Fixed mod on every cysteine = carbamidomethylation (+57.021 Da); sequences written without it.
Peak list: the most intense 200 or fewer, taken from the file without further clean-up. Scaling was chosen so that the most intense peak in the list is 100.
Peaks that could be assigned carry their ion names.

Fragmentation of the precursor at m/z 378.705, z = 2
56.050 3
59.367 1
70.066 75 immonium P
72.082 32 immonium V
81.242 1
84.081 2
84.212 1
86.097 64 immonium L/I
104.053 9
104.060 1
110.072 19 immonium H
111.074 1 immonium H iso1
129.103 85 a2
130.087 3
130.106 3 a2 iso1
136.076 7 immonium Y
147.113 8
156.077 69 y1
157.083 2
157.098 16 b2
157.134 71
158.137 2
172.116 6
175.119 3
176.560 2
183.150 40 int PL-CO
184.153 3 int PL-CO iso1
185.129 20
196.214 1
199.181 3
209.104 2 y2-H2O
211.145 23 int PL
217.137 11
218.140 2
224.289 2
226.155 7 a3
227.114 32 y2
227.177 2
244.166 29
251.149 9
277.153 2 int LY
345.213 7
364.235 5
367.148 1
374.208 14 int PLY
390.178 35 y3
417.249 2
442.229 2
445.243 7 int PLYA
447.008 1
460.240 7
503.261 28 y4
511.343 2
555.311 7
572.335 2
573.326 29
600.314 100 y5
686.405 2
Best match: GVPLYAH
Probability correct: 98%
Modified residues: none
Chemical formula: C36H53N9O9
Explained intensity: 72%
Cleavages seen: 5 of 6
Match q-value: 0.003
Source protein: Enolase (SMACR_00379, A0A8S8ZQ61)
Location: 127-133
Taxon: Sordaria macrospora
Residues the ladder does not order: G1-V2

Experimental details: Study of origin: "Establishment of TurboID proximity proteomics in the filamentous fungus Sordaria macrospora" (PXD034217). The sample derives from Sordaria macrospora. The sample: material: mycelium; medium: Sordaria Westergaard's medium with 50 nM biotin and 40 mg/L arginine; time: 4 days growth; treatment: biotin boost 10 µM, 30 min; extract: biotin affinity purification (Strep-Tactin). Proteins were cut into peptides with trypsin. Measurements were performed with Q Exactive HF as the instrument. Note that fragments of known charge are reported as if singly charged.